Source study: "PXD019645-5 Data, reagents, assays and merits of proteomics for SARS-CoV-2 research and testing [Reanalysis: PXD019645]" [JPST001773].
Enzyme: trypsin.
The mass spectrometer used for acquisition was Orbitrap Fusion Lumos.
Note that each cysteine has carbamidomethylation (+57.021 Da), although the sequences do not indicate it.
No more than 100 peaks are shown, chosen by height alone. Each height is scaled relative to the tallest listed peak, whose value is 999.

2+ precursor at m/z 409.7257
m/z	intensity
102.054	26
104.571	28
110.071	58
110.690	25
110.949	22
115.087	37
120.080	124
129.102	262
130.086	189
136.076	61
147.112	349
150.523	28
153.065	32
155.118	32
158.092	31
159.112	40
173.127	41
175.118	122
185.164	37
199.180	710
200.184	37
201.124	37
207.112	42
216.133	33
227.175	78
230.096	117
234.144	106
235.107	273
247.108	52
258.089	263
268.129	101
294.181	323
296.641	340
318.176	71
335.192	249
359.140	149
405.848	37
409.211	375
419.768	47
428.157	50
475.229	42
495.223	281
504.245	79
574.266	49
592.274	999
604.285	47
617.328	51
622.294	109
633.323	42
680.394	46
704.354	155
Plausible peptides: {"LLPCTSK": "98%"}
Modifications: only the fixed ones; Mass error: +0.1 ppm; Share of listed intensity explained: 61%; Cleavages seen: 5 of 6; Measured neutral mass: 817.437 Da; Stretches of unproven order: none
Marked peaks: 147.112 -> y1 | 234.144 -> y2 | 335.192 -> y3 | 495.223 -> y4 | 592.274 -> y5 | 296.641 -> y5^2 | 227.175 -> b2 | 129.102 -> y1-18 | 130.086 -> y1-17 | 216.133 -> y2-18 | 574.266 -> y5-18 | 199.180 -> a2 | 230.096 -> internal PC-28 | 258.089 -> internal PC | 359.140 -> internal PCT | 200.184 -> a2 M+1